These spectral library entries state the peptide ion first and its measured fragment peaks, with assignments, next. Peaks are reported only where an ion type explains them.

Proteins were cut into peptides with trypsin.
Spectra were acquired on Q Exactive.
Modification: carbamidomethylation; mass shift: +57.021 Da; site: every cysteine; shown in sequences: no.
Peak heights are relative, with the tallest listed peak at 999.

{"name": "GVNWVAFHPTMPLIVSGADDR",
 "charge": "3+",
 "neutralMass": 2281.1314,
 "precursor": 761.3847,
 "mass_to_charge": [157.0973, 159.0918, 175.1192, 183.1494, 211.1444, 235.1191, 244.0929, 271.1400, 273.1347, 290.1459, 301.1300, 324.2279, 356.1715, 388.1454, 429.2246, 440.1938, 455.2391, 457.2195, 533.2321, 620.2639, 719.3321, 832.4166, 883.4595, 895.4503, 911.4518, 945.4985, 1042.5536, 1240.5903, 1371.6938, 1450.7249, 1563.8092],
 "ab": [335, 768, 398, 187, 256, 159, 60, 374, 182, 732, 177, 55, 250, 50, 56, 45, 61, 82, 373, 999, 799, 368, 42, 52, 75, 57, 310, 73, 475, 149, 49],
 "label": ["b2+", "immonium W", "y1+", "internal-PL-CO", "internal-PL", "internal-HP", "internal-GAD", "b3+", "internal-NW-CO", "y2+", "internal-NW", "internal-PLI", "internal-AFH", "y3-NH3+", "a4+", "b4-NH3+", "internal-VAFH", "b4+", "y5+", "y6+", "y7+", "y8+", "a8+", "b17-NH3++", "b8+", "y9+", "y10+", "b11+", "y13+", "b13+", "b14+"]}
Chance of being right: 0.99

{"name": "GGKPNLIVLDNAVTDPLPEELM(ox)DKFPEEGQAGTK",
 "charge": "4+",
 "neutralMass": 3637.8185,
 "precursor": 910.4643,
 "mass_to_charge": [301.1140, 305.1819, 314.1342, 325.1867, 328.1858, 343.1609, 356.1456, 376.2191, 400.1832, 414.1983, 427.2178, 438.2713, 442.2290, 469.2294, 561.3005, 566.2815, 567.3259, 652.4155, 680.4098, 690.3434, 731.2912, 779.4786, 892.5590, 916.4388, 929.4445, 961.4459, 1007.5865, 1045.5013, 1063.5043, 1066.5146, 1121.6305, 1174.5513, 1191.5979, 1192.6666, 1307.6256, 1921.8805],
 "ab": [245, 226, 62, 236, 92, 324, 211, 220, 80, 223, 66, 251, 87, 62, 369, 62, 396, 66, 737, 86, 127, 565, 207, 999, 90, 420, 264, 62, 334, 126, 81, 71, 218, 290, 112, 219],
 "label": ["internal-DNA", "y3+", "internal-TDP", "internal-PNL", "internal-VLD", "internal-LDN", "internal-PEE", "y4+", "internal-DNAV", "internal-LDNA", "internal-TDPL", "b9-NH3++", "internal-VLDN", "internal-LPEE", "y6+", "internal-PLPEE", "b6+", "a7+", "b7+", "y7+", "internal-PEELM(ox)D", "b8+", "b9+", "y9+", "y17-CH4SO++", "y17++", "b10+", "y10-H2O+", "y10+", "y19++", "b11+", "y21++", "y11+", "b12+", "y24-H2O++", "y17+"]}
Chance of being right: 0.99

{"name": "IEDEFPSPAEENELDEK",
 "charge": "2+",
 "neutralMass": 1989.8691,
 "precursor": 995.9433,
 "mass_to_charge": [147.1130, 157.0972, 169.0972, 185.0923, 215.1394, 217.0824, 227.0666, 229.1185, 243.1338, 244.0930, 245.0768, 258.1447, 276.1552, 277.1183, 298.1397, 356.1085, 358.1609, 374.1196, 391.1826, 392.1450, 459.2083, 482.2245, 487.2037, 504.2671, 521.1877, 616.2592, 747.3514, 876.3936, 1005.4359, 1076.4697, 1173.5281, 1260.5575, 1339.5970, 1357.6122, 1504.6809, 1505.6816],
 "ab": [38, 45, 37, 32, 199, 42, 105, 29, 302, 33, 457, 50, 76, 240, 32, 108, 348, 282, 84, 326, 90, 41, 213, 47, 145, 34, 100, 81, 120, 37, 381, 113, 50, 999, 81, 95],
 "label": ["y1+", "internal-PS-CO", "internal-PA", "internal-PS", "a2+", "internal-ED-CO", "internal-ED-H2O", "internal-LD", "b2+", "internal-EN", "internal-ED", "y2-H2O+", "y2+", "internal-EF", "internal-PAE", "internal-EDE-H2O", "b3+", "internal-EDE", "y3+", "internal-DEF", "a4+", "internal-PSPAE", "b4+", "y4+", "internal-EDEF", "b5-H2O+", "y6+", "y7+", "y8+", "y9+", "y10+", "y11+", "y12-H2O+", "y12+", "y13+", "y13+ isotope"]}
Chance of being right: 0.99